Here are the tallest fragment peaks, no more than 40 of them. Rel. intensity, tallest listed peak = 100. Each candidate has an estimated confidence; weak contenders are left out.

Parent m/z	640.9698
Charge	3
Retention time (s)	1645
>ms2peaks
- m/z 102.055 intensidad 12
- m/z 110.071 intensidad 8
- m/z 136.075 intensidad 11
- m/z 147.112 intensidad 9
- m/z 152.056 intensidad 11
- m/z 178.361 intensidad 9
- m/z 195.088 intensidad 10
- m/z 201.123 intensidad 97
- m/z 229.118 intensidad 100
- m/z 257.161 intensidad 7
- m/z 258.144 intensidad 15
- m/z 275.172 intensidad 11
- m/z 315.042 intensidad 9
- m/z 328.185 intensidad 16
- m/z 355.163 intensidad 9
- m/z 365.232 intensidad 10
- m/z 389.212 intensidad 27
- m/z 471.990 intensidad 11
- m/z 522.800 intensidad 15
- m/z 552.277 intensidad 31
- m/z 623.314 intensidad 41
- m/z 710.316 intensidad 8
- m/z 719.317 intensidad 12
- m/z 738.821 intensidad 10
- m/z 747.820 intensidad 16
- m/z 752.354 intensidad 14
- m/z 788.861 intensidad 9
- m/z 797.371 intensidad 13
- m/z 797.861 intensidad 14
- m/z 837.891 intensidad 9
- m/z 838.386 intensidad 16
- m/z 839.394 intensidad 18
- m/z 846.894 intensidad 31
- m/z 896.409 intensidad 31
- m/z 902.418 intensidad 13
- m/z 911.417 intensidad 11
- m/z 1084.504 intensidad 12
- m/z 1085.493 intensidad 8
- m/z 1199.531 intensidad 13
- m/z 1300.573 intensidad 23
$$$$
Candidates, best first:
* VEVVGHTDSTGSEAYNQK: 99%
Chemical formula: C80H125N23O32
Calculated mass: 1919.8861 Da
Precursor error: +0.8 ppm
Share of listed intensity explained: 87%
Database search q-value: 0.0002
Protein: Outer membrane protein OmpA (VC_2213, H9L4R9)
Residues whose order the peaks leave open: S9-T10
Peak annotations:
immonium E: 102.055
immonium H: 110.071
immonium Y: 136.075
y1: 147.112
int GH: 195.088
a2: 201.123
b2: 229.118
y2-18: 257.161
y2-17: 258.144
y2: 275.172
b3: 328.185
y3: 389.212
y4: 552.277
y5: 623.314
y13-18^2: 710.316
y13^2: 719.317
y14-18^2: 738.821
y14^2: 747.820
y6: 752.354
y15-17^2: 788.861
y15^2: 797.371
y16-18^2: 837.891
y16-17^2: 838.386
y7: 839.394
y16^2: 846.894
y8: 896.409
y17-18^2: 902.418
y17^2: 911.417
y10: 1084.504
y11: 1199.531
y12: 1300.573

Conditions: Sample from Vibrio cholerae O1 biovar El Tor str. N16961. Membrane fractions of Vibrio cholerae wild type, a glpG deletion mutant and an rssP insertion mutant were compared by label-free proteomics. The aim was to find proteins that need the rhomboid proteases GlpG or RssP for membrane localization. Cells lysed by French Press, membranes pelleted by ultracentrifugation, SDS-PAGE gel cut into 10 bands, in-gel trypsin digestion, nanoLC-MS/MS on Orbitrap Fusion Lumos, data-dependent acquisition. The sample: strain: N16961; material: membrane fraction; fraction: gel band 10. Proteolysis: trypsin. The instrument in this experiment was Orbitrap Fusion Lumos.